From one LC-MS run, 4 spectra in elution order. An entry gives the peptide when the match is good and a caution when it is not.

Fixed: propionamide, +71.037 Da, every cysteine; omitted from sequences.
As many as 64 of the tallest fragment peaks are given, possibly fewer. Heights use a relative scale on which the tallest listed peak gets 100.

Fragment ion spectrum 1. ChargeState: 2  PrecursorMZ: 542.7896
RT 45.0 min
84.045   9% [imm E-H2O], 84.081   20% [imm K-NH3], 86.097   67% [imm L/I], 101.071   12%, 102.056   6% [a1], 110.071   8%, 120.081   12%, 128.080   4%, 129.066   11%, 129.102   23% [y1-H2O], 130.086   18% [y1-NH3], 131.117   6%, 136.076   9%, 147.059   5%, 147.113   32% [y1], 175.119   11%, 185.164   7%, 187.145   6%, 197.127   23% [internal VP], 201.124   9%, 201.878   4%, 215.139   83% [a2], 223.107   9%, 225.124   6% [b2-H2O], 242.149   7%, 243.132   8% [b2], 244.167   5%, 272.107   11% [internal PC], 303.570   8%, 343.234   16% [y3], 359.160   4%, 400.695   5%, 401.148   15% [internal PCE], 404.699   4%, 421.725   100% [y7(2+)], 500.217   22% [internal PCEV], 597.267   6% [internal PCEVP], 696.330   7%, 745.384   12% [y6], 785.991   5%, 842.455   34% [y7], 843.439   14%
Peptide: EIPCEVPVK - moderate, 65%
Neutral mass: 1083.565 Da

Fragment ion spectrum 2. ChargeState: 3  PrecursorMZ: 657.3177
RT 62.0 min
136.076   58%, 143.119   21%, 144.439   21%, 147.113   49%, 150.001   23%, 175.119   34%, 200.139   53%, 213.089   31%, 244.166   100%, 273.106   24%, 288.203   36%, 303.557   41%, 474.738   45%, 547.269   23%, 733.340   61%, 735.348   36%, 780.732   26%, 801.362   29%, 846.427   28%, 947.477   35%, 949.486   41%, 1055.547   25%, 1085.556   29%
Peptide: no confident match
Neutral mass: 1968.931 Da

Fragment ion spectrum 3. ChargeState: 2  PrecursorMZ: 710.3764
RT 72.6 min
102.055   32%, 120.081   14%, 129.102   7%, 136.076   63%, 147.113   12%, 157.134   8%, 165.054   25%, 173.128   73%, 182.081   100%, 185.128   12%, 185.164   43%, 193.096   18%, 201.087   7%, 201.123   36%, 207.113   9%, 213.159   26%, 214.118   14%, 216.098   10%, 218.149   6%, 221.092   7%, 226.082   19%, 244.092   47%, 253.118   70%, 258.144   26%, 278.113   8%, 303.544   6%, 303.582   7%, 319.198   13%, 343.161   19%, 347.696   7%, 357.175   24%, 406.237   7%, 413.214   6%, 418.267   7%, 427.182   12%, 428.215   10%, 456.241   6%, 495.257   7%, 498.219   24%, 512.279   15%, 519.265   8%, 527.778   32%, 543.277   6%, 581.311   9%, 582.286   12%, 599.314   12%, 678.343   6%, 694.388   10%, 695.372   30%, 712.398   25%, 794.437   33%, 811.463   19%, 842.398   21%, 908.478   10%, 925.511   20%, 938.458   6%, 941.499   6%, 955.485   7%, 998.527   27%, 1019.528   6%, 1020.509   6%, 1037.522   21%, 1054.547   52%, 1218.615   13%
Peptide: not identified
Neutral mass: 1418.738 Da

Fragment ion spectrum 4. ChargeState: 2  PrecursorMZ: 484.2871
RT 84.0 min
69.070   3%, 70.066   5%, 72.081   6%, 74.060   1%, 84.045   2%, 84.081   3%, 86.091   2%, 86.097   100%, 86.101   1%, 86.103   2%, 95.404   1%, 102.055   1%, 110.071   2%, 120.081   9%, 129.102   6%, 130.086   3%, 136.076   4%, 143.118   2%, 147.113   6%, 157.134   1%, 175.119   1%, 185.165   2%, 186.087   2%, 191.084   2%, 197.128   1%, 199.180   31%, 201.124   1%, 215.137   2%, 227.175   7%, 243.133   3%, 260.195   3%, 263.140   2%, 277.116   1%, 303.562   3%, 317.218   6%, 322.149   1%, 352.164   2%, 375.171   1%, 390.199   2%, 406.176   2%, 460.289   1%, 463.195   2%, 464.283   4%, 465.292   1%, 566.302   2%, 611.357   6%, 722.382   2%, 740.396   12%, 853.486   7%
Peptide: not identified
Neutral mass: 966.560 Da

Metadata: The analysed material came from Bos taurus. Sample details: strain: German Holstein; material: kidney cortex and medulla; medium: total mixed ration, 15% crude protein. Digestion of the proteins employed trypsin. MS/MS acquired on Q Exactive HF.